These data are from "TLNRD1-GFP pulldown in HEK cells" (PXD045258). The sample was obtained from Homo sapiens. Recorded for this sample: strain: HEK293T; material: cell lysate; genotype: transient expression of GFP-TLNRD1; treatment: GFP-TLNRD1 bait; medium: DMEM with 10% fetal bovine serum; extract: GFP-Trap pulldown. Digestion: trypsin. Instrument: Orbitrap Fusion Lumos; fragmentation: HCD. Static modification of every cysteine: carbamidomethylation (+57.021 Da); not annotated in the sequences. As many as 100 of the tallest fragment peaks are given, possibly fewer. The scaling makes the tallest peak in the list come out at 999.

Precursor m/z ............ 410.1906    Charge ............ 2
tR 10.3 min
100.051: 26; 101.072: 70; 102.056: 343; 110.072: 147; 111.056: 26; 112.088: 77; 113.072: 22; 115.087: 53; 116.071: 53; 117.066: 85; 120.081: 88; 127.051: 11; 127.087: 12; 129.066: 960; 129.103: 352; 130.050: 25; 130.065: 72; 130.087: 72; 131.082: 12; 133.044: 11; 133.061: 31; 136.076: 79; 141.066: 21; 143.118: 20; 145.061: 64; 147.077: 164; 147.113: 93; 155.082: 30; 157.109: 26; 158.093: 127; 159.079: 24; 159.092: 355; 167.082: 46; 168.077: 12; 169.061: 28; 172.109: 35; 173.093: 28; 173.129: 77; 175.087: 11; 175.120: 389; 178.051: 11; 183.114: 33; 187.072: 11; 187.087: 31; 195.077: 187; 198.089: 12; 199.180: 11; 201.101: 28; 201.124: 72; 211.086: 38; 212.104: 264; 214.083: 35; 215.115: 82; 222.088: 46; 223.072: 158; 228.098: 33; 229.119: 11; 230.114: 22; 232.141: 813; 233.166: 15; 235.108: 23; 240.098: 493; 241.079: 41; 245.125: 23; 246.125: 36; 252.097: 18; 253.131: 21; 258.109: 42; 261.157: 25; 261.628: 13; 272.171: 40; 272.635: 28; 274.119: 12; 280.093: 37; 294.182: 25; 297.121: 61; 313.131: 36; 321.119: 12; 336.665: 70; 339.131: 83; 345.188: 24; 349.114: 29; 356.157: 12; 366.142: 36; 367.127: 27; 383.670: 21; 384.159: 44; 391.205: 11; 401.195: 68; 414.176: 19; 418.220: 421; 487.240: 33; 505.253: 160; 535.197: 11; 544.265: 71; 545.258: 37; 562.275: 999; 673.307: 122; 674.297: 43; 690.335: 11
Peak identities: 101.072 (imm. Q) | 102.056 (a1) | 112.088 (imm. R-NH3) | 117.066 (GS-CO internal) | 127.051 (GS-H2O internal) | 145.061 (GS internal) | 157.109 (y1-H2O) | 158.093 (y1-NH3) | 159.092 (imm. W) | 175.120 (y1) | 215.115 (y2-NH3) | 230.114 (a2) | 232.141 (y2) | 240.098 (b2-H2O) | 246.125 (SW-CO internal) | 253.131 (y4^2) | 258.109 (b2) | 272.635 (y5-H2O^2) | 274.119 (SW internal) | 297.121 (b3-H2O) | 336.665 (y6-H2O^2) | 401.195 (y3-NH3) | 418.220 (y3) | 487.240 (y4-H2O) | 505.253 (y4) | 544.265 (y5-H2O) | 562.275 (y5) | 673.307 (y6-NH3) | 690.335 (y6)
Suggested sequence: EQGSWGR
Chance of being right: 0.99
Modified residues: none
Elemental formula: C34H50N12O12
Explained intensity: 54%
Residues whose order the peaks leave open: none